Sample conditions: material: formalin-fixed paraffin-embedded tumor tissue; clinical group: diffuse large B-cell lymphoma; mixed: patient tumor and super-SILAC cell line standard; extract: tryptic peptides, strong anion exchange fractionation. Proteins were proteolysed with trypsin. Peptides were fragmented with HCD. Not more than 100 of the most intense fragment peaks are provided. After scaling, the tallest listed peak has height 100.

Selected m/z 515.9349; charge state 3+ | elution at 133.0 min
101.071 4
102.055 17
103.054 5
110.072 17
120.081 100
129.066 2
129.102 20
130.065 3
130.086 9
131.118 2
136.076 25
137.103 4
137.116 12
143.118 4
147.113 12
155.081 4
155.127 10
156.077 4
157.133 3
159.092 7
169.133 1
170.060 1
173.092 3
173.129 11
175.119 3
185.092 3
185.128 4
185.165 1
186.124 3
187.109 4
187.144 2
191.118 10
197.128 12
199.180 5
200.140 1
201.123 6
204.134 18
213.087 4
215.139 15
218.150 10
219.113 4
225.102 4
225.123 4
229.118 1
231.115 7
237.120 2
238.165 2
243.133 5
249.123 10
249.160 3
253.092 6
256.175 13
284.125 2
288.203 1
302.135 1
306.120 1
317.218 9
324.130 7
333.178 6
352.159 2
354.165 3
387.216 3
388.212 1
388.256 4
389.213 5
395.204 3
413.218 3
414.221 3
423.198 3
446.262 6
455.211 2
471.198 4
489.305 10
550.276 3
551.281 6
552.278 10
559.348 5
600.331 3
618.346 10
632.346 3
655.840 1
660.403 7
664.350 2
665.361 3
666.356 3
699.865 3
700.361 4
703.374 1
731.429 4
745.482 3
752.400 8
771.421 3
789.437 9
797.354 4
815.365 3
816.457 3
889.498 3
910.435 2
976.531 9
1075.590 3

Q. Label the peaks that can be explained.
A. 147.113 y1, 204.134 y2, 317.218 y3, 388.256 y4, 489.305 y5, 618.346 y6, 731.429 y7, 889.498 y9, 976.531 y10, 1075.590 y11, 664.350 y13 2+, 699.865 y14 2+, 219.113 b2, 471.198 b4, 815.365 b8, 129.102 y1-H2O, 130.086 y1-NH3, 186.124 y2-H2O, 187.109 y2-NH3, 600.331 y6-H2O, 797.354 b8-H2O, 910.435 b9-H2O, 191.118 a2, 284.125 int. ETA-H2O, 302.135 int. ETA, 324.130 int. AN(+0.98)H, 352.159 int. N(+0.98)HV, 423.198 int. AN(+0.98)HV, 102.055 immonium E, 110.072 immonium H, 120.081 immonium F, 700.361 y14 2+ isotope

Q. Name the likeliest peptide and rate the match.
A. FAN(+0.98)HVSGTLETALGK
Confidence: almost certain

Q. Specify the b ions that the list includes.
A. b2, b4 and b8.

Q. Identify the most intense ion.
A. The ion immonium F gives the peak at m/z 120.081; it corresponds to the immonium ion of phenylalanine.

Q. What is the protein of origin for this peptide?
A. Gasdermin-E (GSDME, O60443), residues 84 to 98.